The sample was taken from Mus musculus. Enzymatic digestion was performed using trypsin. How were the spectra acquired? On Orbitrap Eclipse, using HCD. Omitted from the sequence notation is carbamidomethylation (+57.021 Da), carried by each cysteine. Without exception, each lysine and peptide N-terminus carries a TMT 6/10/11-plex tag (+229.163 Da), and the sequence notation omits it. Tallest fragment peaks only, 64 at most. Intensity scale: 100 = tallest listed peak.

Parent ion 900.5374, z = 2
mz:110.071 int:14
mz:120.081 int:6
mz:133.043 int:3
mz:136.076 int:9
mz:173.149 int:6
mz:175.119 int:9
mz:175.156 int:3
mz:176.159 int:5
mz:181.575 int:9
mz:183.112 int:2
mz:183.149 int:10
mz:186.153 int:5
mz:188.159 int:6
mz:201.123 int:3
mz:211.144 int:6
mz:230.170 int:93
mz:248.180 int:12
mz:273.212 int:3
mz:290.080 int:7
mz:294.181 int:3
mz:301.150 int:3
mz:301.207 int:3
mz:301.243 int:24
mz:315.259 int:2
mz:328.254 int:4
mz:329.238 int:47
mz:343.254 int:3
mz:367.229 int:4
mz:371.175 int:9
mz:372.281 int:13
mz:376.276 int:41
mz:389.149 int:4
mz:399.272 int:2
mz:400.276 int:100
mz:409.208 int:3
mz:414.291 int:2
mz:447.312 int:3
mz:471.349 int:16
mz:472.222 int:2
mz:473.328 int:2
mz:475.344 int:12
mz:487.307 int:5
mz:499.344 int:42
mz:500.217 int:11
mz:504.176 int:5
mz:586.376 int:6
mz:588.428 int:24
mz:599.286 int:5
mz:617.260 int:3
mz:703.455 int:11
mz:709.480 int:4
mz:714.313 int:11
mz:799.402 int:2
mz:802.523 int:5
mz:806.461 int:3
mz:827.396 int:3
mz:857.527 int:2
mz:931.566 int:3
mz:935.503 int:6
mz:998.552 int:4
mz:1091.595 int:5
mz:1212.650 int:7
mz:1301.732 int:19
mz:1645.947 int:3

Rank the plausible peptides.
* VAVPLCEVDLVK	near certain

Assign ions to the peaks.
mz,ion
133.043,immonium C(cam)
183.149,internal PL-28
211.144,internal PL
230.170,cleaved tag
290.080,internal CE
301.243,a1
329.238,b1
371.175,internal PLC
372.281,a2
376.276,y1
389.149,internal CEV
400.276,b2
471.349,a3
475.344,y2
499.344,b3
500.217,internal PLCE
504.176,internal CEVD
588.428,y3
599.286,internal PLCEV
703.455,y4
709.480,b5
714.313,internal PLCEVD
802.523,y5
931.566,y6
998.552,b7
1091.595,y7
1212.650,b9
1301.732,y9

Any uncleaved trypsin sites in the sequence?
None.

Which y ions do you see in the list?
y1, y2, y3, y4, y5, y6, y7 and y9.

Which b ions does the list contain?
b1, b2, b3, b5, b7 and b9.